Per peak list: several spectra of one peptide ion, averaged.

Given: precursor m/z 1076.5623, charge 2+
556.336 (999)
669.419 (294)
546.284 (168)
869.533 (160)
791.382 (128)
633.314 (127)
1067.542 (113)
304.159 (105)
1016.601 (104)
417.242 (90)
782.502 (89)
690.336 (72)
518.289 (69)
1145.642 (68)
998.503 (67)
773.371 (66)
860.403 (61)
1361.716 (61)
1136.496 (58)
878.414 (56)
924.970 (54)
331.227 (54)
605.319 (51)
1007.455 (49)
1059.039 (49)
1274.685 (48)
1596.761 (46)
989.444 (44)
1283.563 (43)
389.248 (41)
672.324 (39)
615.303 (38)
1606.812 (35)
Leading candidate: GVFLESGTSEEFSLLPQLAK
Conf.: secure, 99%
PTMs: none; Elemental formula: C98H154N22O32; Calculated mass: 2151.1100 Da; Intensity explained: 99%; Bond coverage: 15 of 19; Order taken from the database: G1-V2, P16-Q17, L18-K20
Annotation: 556.34 -> y(5), 669.42 -> y(6), 546.28 -> b(5), 869.53 -> y(8), 791.38 -> b(8), 633.31 -> b(6), 1067.54 -> precursor-H2O++, 304.16 -> b(3), 1016.60 -> y(9), 417.24 -> b(4), 782.50 -> y(7), 690.34 -> b(7), 518.29 -> a(5), 1145.64 -> y(10), 998.50 -> y(18)++, 773.37 -> b(8)-H2O, 860.40 -> b(9)-H2O, 1361.72 -> y(12), 1136.50 -> b(11), 878.41 -> b(9), 924.97 -> y(17)++, 331.23 -> y(3), 605.32 -> a(6), 1007.46 -> b(10), 1274.69 -> y(11), 1596.76 -> b(15), 989.44 -> b(10)-H2O, 1283.56 -> b(12), 389.25 -> a(4), 672.32 -> b(7)-H2O, 615.30 -> b(6)-H2O, 1606.81 -> y(15)

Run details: The sample was sourced from Zea mays. Ion dissociation was performed by CID.